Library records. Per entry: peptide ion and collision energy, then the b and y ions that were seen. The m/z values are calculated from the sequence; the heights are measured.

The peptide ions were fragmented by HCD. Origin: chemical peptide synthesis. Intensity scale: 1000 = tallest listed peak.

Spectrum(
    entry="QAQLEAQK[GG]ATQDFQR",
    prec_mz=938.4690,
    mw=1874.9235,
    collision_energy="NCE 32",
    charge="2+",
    peaks=[(175.119, 170, "y1"), (200.103, 260, "b2"), (303.178, 130, "y2"), (328.162, 520, "b3"), (441.246, 90, "b4"), (450.246, 470, "y3"), (565.273, 310, "y4"), (570.288, 100, "b5"), (693.331, 220, "y5"), (794.379, 620, "y6"), (865.416, 1000, "y7"), (1107.554, 750, "y8"), (1235.613, 560, "y9"), (1306.650, 950, "y10"), (1435.692, 650, "y11"), (1548.776, 310, "y12"), (1676.835, 100, "y13")]
)

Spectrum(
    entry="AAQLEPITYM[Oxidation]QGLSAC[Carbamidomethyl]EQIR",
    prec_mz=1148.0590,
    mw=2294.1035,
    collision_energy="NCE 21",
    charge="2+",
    peaks=[(175.119, 150, "y1"), (271.140, 260, "b3"), (288.203, 60, "y2"), (384.224, 210, "b4"), (416.262, 50, "y3"), (513.267, 1000, "b5"), (545.304, 70, "y4"), (610.320, 50, "b6"), (705.335, 150, "y5"), (723.404, 250, "b7"), (776.372, 150, "y6"), (824.451, 140, "b8"), (863.404, 360, "y7"), (891.929, 910, "y15(2+)"), (956.451, 140, "y16(2+)"), (976.488, 40, "y8"), (987.515, 130, "b9"), (1012.993, 100, "y17(2+)"), (1033.510, 180, "y9"), (1077.022, 110, "y18(2+)"), (1112.541, 20, "y19(2+)"), (1134.550, 90, "b10"), (1161.568, 130, "y10"), (1262.609, 80, "b11"), (1308.604, 190, "y11"), (1319.630, 30, "b12"), (1432.714, 130, "b13"), (1471.667, 180, "y12"), (1519.746, 60, "b14"), (1572.714, 280, "y13"), (1590.783, 30, "b15"), (1685.799, 20, "y14"), (1750.814, 20, "b16"), (1782.851, 780, "y15"), (1911.894, 60, "y16")]
)

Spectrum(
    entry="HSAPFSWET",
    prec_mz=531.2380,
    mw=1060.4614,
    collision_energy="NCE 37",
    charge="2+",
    peaks=[(120.066, 902, "y1"), (225.098, 963, "b2"), (249.108, 73, "y2"), (296.135, 1000, "b3"), (314.148, 244, "b6(2+)"), (393.188, 159, "b4"), (540.257, 463, "b5"), (627.289, 683, "b6"), (813.368, 305, "b7"), (942.410, 49, "b8")]
)

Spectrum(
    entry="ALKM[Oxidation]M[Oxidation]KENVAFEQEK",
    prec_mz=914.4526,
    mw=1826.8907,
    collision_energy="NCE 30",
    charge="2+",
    peaks=[(147.113, 368, "y1"), (185.128, 211, "b2"), (276.155, 421, "y2"), (313.223, 368, "b3"), (404.214, 842, "y3"), (533.257, 579, "y4"), (607.294, 263, "b5"), (680.325, 1000, "y5"), (751.362, 895, "y6"), (822.392, 474, "y13(2+)"), (964.473, 684, "y8"), (1093.516, 737, "y9"), (1221.611, 316, "y10")]
)

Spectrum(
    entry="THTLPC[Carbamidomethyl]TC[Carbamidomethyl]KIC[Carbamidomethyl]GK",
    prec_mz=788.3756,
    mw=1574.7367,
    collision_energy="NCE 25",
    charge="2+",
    peaks=[(239.114, 520, "b2"), (340.162, 290, "b3"), (364.165, 140, "y3"), (453.246, 310, "b4"), (669.322, 100, "y11(2+)"), (686.812, 100, "b11(2+)"), (737.852, 90, "y12(2+)"), (1099.502, 60, "b9"), (1123.506, 1000, "y9"), (1236.590, 210, "y10"), (1337.637, 350, "y11"), (1372.617, 60, "b11")]
)

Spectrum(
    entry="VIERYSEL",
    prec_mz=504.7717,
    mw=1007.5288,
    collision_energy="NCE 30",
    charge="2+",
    peaks=[(132.102, 220, "y1"), (213.160, 200, "b2"), (498.303, 70, "b4"), (661.367, 40, "b5"), (667.341, 60, "y5"), (748.399, 130, "b6"), (796.384, 1000, "y6"), (877.441, 380, "b7"), (909.468, 310, "y7")]
)

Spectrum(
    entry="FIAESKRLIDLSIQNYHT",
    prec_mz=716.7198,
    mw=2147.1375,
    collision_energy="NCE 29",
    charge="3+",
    peaks=[(120.066, 20, "y1"), (257.124, 360, "y2"), (261.160, 490, "b2"), (332.197, 120, "b3"), (388.190, 10, "y6(2+)"), (416.737, 20, "b7(2+)"), (420.188, 70, "y3"), (461.239, 30, "b4"), (473.279, 20, "b8(2+)"), (488.248, 10, "y8(2+)"), (529.821, 50, "b9(2+)"), (534.231, 80, "y4"), (587.335, 170, "b10(2+)"), (643.877, 40, "b11(2+)"), (662.289, 90, "y5"), (687.393, 70, "b12(2+)"), (736.896, 30, "y12(2+)"), (743.935, 40, "b13(2+)"), (775.373, 70, "y6"), (800.944, 30, "y13(2+)"), (807.964, 70, "b14(2+)"), (844.460, 160, "y14(2+)"), (862.405, 120, "y7"), (864.986, 110, "b15(2+)"), (908.981, 160, "y15(2+)"), (944.500, 1000, "y16(2+)"), (946.517, 70, "b16(2+)"), (975.489, 100, "y8"), (1001.042, 50, "y17(2+)"), (1058.636, 10, "b9"), (1090.516, 70, "y9"), (1173.663, 30, "b10"), (1286.747, 10, "b11"), (1373.779, 10, "b12"), (1486.863, 10, "b13")]
)

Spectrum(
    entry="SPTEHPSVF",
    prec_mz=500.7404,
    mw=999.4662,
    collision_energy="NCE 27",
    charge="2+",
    peaks=[(166.086, 1000, "y1"), (185.092, 360, "b2"), (265.155, 250, "y2"), (286.140, 20, "b3"), (325.151, 70, "b6(2+)"), (352.187, 20, "y3"), (368.667, 410, "b7(2+)"), (408.698, 20, "y7(2+)"), (415.182, 40, "b4"), (418.201, 210, "b8(2+)"), (449.239, 440, "y4"), (457.224, 730, "y8(2+)"), (552.241, 390, "b5"), (586.298, 60, "y5"), (649.294, 70, "b6"), (715.341, 90, "y6"), (736.326, 340, "b7"), (816.389, 600, "y7"), (835.394, 620, "b8"), (913.441, 80, "y8")]
)

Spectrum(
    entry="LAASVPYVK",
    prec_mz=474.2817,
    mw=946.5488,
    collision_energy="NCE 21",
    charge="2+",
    peaks=[(147.113, 30, "y1"), (185.128, 650, "b2"), (256.166, 90, "b3"), (343.198, 30, "b4"), (382.221, 50, "y7(2+)"), (409.245, 10, "y3"), (417.740, 20, "y8(2+)"), (442.266, 20, "b5"), (506.297, 190, "y4"), (605.366, 80, "y5"), (692.398, 220, "y6"), (763.435, 1000, "y7"), (834.472, 260, "y8")]
)

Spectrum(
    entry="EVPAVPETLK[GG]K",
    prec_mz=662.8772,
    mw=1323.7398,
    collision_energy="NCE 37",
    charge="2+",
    peaks=[(147.113, 20, "y1"), (229.118, 60, "b2"), (326.171, 20, "b3"), (389.251, 280, "y2"), (397.208, 60, "b4"), (415.243, 100, "y6(2+)"), (464.777, 10, "y7(2+)"), (502.335, 60, "y3"), (603.382, 160, "y4"), (732.425, 50, "y5"), (829.478, 1000, "y6"), (928.546, 120, "y7"), (999.583, 50, "y8"), (1096.636, 70, "y9")]
)

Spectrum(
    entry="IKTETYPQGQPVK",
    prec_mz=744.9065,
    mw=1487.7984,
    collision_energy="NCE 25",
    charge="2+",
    peaks=[(147.113, 97, "y1"), (242.186, 458, "b2"), (343.234, 333, "y3"), (472.277, 83, "b4"), (528.314, 28, "y5"), (573.324, 83, "b5"), (671.854, 28, "b12(2+)"), (688.364, 319, "y12(2+)"), (736.388, 1000, "b6"), (753.425, 750, "y7"), (916.489, 236, "y8"), (961.499, 28, "b8"), (1017.536, 250, "y9"), (1018.520, 83, "b9"), (1146.579, 361, "y10"), (1247.627, 861, "y11"), (1342.700, 69, "b12")]
)

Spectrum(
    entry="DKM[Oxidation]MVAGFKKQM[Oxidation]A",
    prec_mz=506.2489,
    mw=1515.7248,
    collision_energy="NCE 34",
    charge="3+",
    peaks=[(196.086, 20, "b3(2+)"), (237.090, 367, "y2"), (244.129, 1000, "b2"), (261.606, 20, "b4(2+)"), (311.140, 61, "b5(2+)"), (311.173, 184, "y5(2+)"), (346.659, 41, "b6(2+)"), (365.149, 143, "y3"), (384.707, 204, "y6(2+)"), (391.165, 449, "b3"), (413.218, 571, "y7(2+)"), (448.737, 612, "y8(2+)"), (493.244, 673, "y4"), (498.271, 531, "y9(2+)"), (522.205, 877, "b4"), (563.791, 735, "y10(2+)"), (576.799, 82, "b10(2+)"), (621.339, 388, "y5"), (637.309, 898, "y11(2+)"), (640.828, 61, "b11(2+)"), (692.311, 61, "b6"), (749.332, 143, "b7"), (768.407, 184, "y6"), (825.429, 633, "y7"), (896.466, 551, "y8"), (995.534, 122, "y9")]
)